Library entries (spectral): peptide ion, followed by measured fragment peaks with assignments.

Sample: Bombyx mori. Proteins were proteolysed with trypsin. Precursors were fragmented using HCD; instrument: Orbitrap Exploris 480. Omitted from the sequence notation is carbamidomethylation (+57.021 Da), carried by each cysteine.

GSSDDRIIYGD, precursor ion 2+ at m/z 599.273
129.102,9%
130.087,3%
134.045,9% (y1)
136.076,29% (imm Y)
145.061,3% (b2)
147.113,13%
171.113,3%
173.056,2% (y2-H2O)
175.119,4%
187.144,3%
191.067,11% (y2)
193.098,3%
199.181,12%
200.140,18%
215.139,5%
221.092,8%
227.176,22%
228.134,11%
242.186,2%
243.135,4%
249.160,2%
256.130,2%
260.197,17%
288.142,2%
296.196,2%
329.220,2%
341.219,100%
354.130,4% (y3)
357.214,14%
369.215,2%
374.240,42%
409.282,2%
426.308,19%
427.221,2%
454.303,11%
470.299,6%
487.325,12%
498.296,3%
513.256,3%
565.370,3%
581.323,2%
582.403,2%
583.383,4%
586.295,4%
602.290,17%
618.248,6% (b6)
626.339,4%
703.339,4% (a7)
716.335,2%
717.316,5%
731.333,7% (b7)
741.365,7%
816.422,9% (a8)
817.409,4%
830.400,4%
844.418,12% (b8)
851.432,2% (y7)
854.446,2%
931.446,4%
955.501,4%
966.462,2% (y8)
979.486,4% (a9)
1007.478,4% (b9)
1053.484,3% (y9)
Confidence in the match: 99%